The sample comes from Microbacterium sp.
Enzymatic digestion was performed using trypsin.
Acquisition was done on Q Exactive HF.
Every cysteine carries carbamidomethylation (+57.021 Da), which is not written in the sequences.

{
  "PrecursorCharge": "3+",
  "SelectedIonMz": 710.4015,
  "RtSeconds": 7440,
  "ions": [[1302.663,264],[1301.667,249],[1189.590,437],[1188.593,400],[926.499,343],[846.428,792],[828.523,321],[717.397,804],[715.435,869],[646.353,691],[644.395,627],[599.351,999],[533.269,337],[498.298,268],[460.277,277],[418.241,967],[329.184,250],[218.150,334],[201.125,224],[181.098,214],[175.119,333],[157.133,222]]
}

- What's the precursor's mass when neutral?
  That works out to 2128.183 Da: (m/z − 1.00728) × 3.

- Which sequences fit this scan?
    RIDLTPTEFDLLAALLEAK | 0.99

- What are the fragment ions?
  218.150 y2, 460.277 y4, 644.395 y6, 715.435 y7, 828.523 y8, 717.397 y13^2+, 498.298 b4, 599.351 b5, 926.499 b8, 1188.593 b10, 1301.667 b11, 201.125 y2-NH3, 329.184 y3-H2O, 1189.590 b10 iso1, 1302.663 b11 iso1
Apparently also in the isolation window: GGTLSPSIVTELEEALDTAAR (3+, m/z 710.70): 175.119 y1, 418.241 y4, 533.269 y5, 646.353 y6, 846.428 y8